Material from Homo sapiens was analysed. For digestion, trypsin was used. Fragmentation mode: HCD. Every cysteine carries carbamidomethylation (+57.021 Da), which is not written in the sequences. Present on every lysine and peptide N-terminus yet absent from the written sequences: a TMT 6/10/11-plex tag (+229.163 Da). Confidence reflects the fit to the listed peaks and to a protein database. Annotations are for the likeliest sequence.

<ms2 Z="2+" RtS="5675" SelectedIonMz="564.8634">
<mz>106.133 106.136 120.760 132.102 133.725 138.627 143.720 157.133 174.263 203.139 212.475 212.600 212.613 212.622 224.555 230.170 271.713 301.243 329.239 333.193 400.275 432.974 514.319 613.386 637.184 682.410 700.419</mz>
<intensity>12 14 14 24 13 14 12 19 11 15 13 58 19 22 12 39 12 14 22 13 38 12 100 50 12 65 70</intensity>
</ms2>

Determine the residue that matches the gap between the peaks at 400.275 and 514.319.
Observed 114.044, residue mass 114.043, matched to asparagine (N).

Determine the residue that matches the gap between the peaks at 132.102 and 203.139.
Here the gap is 71.037, a match for alanine (A) with its residue mass of 71.037.

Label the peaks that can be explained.
| m/z | ion |
|---|---|
| 132.102 | y1 |
| 203.139 | y2 |
| 329.239 | b1 |
| 400.275 | b2 |
| 514.319 | b3 |
| 613.386 | b4 |
| 700.419 | b5 |
| 682.410 | b5-H2O |
| 301.243 | a1 |
| 230.170 | intact tag |

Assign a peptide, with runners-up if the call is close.
VANVSLLAL [firm, 99%]

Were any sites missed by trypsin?
Missed sites: 0.